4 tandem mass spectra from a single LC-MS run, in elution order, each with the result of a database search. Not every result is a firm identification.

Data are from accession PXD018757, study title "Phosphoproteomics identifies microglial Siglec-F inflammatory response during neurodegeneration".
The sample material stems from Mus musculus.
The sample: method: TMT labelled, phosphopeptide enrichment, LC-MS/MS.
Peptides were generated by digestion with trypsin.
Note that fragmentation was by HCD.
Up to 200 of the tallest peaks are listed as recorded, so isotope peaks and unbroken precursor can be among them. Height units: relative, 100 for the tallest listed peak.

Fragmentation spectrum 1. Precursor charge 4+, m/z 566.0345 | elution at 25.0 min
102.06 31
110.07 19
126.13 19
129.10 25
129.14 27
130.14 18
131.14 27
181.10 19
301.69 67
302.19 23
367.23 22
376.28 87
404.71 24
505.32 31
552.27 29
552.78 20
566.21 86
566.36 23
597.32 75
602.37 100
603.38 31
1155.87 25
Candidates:
  (tmt)-HTEPNETT(ph)PLTEPEK(tmt)	0.65
  (tmt)-HTEPNET(ph)TPLTEPEK(tmt)	0.20
  (tmt)-HTEPNETTPLT(ph)EPEK(tmt)	0.05
Too few site-determining ions to place the modification firmly.
Explained peaks for the leading candidate: Imm-E = 102.06 | Imm-H = 110.07 | tag reporter = 126.13 | tag reporter = 129.14 | tag reporter = 130.14 | tag reporter = 131.14 | y3++ = 301.69 | y3++ iso1 = 302.19 | b1 = 367.23 | y1 = 376.28 | b5++ = 404.71 | y2 = 505.32 | b3 = 597.32 | y3 = 602.37 | y3 iso1 = 603.38

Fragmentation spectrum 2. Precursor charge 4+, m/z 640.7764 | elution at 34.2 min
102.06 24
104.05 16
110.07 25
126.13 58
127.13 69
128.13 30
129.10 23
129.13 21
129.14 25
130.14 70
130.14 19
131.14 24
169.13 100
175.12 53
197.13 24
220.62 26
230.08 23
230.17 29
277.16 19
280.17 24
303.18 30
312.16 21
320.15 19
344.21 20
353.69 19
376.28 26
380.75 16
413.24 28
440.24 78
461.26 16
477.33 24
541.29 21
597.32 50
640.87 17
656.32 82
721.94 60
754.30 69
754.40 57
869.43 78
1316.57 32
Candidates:
  (tmt)-NS(ph)QDIT(ph)PVDNSMDSNIHQR	0.98
Explained peaks: Imm-M = 104.05 | Imm-H = 110.07 | tag reporter = 126.13 | tag reporter = 127.13 | tag reporter = 128.13 | tag reporter = 129.13 | tag reporter = 129.14 | tag reporter = 130.14 | tag reporter = 130.14 | tag reporter = 131.14 | internal-PV-CO = 169.13 | y1 = 175.12 | internal-PV = 197.13 | y3++ = 220.62 | internal-DN = 230.08 | cleaved tag = 230.17 | y4++ = 277.16 | y2 = 303.18 | internal-PVD = 312.16 | b1 = 344.21 | b2-H3PO4 = 413.24 | y3 = 440.24 | b3-H3PO4 = 541.29 | b4-H3PO4 = 656.32 | b4 = 754.30 | y6 = 754.40 | y7 = 869.43 | y11 = 1316.57

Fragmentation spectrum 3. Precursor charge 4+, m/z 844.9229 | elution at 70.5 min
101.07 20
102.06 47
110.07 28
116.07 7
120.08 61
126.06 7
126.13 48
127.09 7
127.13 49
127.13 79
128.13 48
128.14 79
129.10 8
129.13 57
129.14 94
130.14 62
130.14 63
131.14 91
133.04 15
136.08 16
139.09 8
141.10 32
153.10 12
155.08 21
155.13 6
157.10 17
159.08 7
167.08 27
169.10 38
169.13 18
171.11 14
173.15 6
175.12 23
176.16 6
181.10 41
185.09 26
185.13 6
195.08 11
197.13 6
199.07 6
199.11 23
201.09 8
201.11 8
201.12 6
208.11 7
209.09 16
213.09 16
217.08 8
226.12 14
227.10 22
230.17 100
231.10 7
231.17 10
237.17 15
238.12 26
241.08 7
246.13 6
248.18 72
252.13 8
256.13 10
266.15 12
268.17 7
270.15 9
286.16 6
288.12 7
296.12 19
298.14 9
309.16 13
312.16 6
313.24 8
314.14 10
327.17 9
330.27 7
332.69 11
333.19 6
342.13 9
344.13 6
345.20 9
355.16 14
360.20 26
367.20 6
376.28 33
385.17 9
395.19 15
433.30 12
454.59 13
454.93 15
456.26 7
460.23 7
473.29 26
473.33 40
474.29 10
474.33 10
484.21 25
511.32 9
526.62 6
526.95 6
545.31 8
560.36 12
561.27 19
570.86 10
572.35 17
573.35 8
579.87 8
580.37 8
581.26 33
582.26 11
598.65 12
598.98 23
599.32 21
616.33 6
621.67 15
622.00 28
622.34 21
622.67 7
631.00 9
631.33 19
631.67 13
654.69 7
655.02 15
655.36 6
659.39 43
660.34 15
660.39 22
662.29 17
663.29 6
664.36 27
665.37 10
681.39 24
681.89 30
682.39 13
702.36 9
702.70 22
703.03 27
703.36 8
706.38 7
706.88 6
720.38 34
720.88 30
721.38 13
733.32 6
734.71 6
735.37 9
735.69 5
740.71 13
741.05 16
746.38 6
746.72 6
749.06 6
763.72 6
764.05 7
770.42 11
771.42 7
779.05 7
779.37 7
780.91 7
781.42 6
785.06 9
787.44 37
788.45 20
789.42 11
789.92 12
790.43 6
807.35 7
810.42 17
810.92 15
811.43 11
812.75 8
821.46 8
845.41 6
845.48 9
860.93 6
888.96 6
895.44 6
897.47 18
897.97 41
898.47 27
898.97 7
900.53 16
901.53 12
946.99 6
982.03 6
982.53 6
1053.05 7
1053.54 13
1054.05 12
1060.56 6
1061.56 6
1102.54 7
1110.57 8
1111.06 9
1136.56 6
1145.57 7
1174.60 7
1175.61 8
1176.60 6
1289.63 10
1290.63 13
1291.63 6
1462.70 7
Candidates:
  (tmt)-RYDK(tmt)PQDSEFS(ph)PVDNC(cam)LQSVLGQR	0.98
Explained peaks: Imm-Q = 101.07 | Imm-E = 102.06 | Imm-F = 120.08 | tag reporter = 126.13 | tag reporter = 127.13 | tag reporter = 127.13 | tag reporter = 128.13 | tag reporter = 128.14 | tag reporter = 129.13 | tag reporter = 129.14 | tag reporter = 130.14 | tag reporter = 130.14 | tag reporter = 131.14 | Imm-C(cam) = 133.04 | Imm-Y = 136.08 | y1 = 175.12 | cleaved tag = 230.17 | cleaved tag iso1 = 231.17 | y2-NH3 = 286.16 | internal-PVD = 312.16 | b3++ = 332.69 | b3++ iso1 = 333.19 | y3 = 360.20 | b7+++ = 454.59 | b7+++ iso1 = 454.93 | y4-NH3 = 456.26 | y4 = 473.29 | y4 iso1 = 474.29 | b4++ = 511.32 | b9+++ = 526.62 | b9+++ iso1 = 526.95 | y5 = 572.35 | y5 iso1 = 573.35 | y6 = 659.39 | y6 iso1 = 660.39 | b3 = 664.36 | b3 iso1 = 665.37 | b7++ = 681.39 | b7++ iso1 = 681.89 | b7++ iso2 = 682.39 | y7-NH3 = 770.42 | b9-NH3++ = 780.91 | b9-NH3++ iso1 = 781.42 | y7 = 787.44 | y7 iso1 = 788.45 | b9++ = 789.42 | b9++ iso1 = 789.92 | b9++ iso2 = 790.43 | b11-H3PO4++ = 897.47 | y8 = 900.53 | y8 iso1 = 901.53 | b14-H3PO4++ = 1053.05 | b14-H3PO4++ iso1 = 1053.54 | b14-H3PO4++ iso2 = 1054.05 | y9 = 1060.56 | y9 iso1 = 1061.56 | y10 = 1174.60 | y11 = 1289.63 | y11 iso1 = 1290.63 | y11 iso2 = 1291.63

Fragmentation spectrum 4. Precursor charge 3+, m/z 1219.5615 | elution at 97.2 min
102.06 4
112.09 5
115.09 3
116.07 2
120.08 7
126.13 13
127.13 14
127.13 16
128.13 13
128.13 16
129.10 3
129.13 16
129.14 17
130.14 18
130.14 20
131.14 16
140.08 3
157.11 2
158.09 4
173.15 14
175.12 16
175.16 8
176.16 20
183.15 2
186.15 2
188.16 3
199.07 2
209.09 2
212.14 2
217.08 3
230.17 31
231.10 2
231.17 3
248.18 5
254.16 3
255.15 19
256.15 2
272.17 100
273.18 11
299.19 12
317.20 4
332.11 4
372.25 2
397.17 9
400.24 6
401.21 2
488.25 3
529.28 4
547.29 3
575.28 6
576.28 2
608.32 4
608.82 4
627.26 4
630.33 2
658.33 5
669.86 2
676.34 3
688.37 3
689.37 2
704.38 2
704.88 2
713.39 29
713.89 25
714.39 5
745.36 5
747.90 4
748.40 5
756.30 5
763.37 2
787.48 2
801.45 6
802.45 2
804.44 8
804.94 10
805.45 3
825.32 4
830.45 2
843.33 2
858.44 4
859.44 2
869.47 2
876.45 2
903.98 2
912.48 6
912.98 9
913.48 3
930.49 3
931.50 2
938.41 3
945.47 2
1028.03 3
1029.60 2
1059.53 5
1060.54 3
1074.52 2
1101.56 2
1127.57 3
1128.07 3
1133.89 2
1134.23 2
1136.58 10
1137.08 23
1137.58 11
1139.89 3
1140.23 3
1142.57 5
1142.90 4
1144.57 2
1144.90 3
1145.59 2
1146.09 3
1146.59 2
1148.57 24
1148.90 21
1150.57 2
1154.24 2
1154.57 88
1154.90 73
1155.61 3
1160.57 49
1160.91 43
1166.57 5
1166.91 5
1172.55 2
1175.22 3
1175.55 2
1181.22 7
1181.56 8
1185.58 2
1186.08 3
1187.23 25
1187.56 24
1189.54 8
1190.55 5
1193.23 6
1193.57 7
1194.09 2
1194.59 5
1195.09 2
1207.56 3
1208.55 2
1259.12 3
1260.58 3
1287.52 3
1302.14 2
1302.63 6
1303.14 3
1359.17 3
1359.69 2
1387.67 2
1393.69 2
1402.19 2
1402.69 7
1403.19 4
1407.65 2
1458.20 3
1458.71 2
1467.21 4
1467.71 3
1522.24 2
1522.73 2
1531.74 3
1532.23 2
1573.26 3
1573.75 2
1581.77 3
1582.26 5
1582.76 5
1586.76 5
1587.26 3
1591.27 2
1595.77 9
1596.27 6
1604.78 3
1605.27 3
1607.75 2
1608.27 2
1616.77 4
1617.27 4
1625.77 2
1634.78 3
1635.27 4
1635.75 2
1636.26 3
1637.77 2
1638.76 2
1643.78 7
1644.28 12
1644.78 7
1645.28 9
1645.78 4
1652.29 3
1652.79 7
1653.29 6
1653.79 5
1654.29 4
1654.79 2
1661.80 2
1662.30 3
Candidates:
  (tmt)-ST(ph)EESLSEDAFTESELS(ph)PIREELLSSEPR	0.50
  (tmt)-S(ph)TEESLSEDAFTESELS(ph)PIREELLSSEPR	0.50
Too few site-determining ions to place the modification firmly.
Explained peaks for the leading candidate: Imm-E = 102.06 | Imm-R-NH3 = 112.09 | Imm-F = 120.08 | tag reporter = 126.13 | tag reporter = 127.13 | tag reporter = 127.13 | tag reporter = 128.13 | tag reporter = 128.13 | tag reporter = 129.13 | tag reporter = 129.14 | tag reporter = 130.14 | tag reporter = 130.14 | tag reporter = 131.14 | y1-H2O = 157.11 | y1-NH3 = 158.09 | y1 = 175.12 | cleaved tag = 230.17 | cleaved tag iso1 = 231.17 | y2-H2O = 254.16 | y2-NH3 = 255.15 | y2-NH3 iso1 = 256.15 | y2 = 272.17 | y2 iso1 = 273.18 | b1 = 317.20 | internal-SED = 332.11 | b2-H3PO4 = 400.24 | y3 = 401.21 | y4 = 488.25 | b3-H3PO4 = 529.28 | y5 = 575.28 | y5 iso1 = 576.28 | y10++ = 608.32 | y10++ iso1 = 608.82 | b3 = 627.26 | b4-H3PO4 = 658.33 | y6 = 688.37 | y6 iso1 = 689.37 | y12-H2O++ = 704.38 | y12-NH3++ = 704.88 | y12++ = 713.39 | y12++ iso1 = 713.89 | y12++ iso2 = 714.39 | b5-H3PO4 = 745.36 | y13-H3PO4++ = 747.90 | y13-H3PO4++ iso1 = 748.40 | b4 = 756.30 | y7 = 801.45 | y7 iso1 = 802.45 | y14-H3PO4++ = 804.44 | y14-H3PO4++ iso1 = 804.94 | y14-H3PO4++ iso2 = 805.45 | b5-H2O = 825.32 | b5 = 843.33 | b6-H3PO4 = 858.44 | b6-H3PO4 iso1 = 859.44 | y8-H2O = 912.48 | y8-H2O iso1 = 913.48 | y8 = 930.49 | y8 iso1 = 931.50 | b6-H2O = 938.41 | b7-H3PO4 = 945.47 | y9 = 1059.53 | y9 iso1 = 1060.54 | b8-H3PO4 = 1074.52 | y20-H3PO4++ = 1136.58 | y20-H3PO4++ iso1 = 1137.08 | y20-H3PO4++ iso2 = 1137.58 | y20++ = 1185.58 | y20++ iso1 = 1186.08 | b9-H3PO4 = 1189.54 | b9-H3PO4 iso1 = 1190.55 | y21-H3PO4++ = 1194.09 | y21-H3PO4++ iso1 = 1194.59 | y21-H3PO4++ iso2 = 1195.09 | b10-H3PO4 = 1260.58 | b9 = 1287.52 | y23-H3PO4++ = 1302.14 | y25-H3PO4++ = 1402.19 | y24++ = 1407.65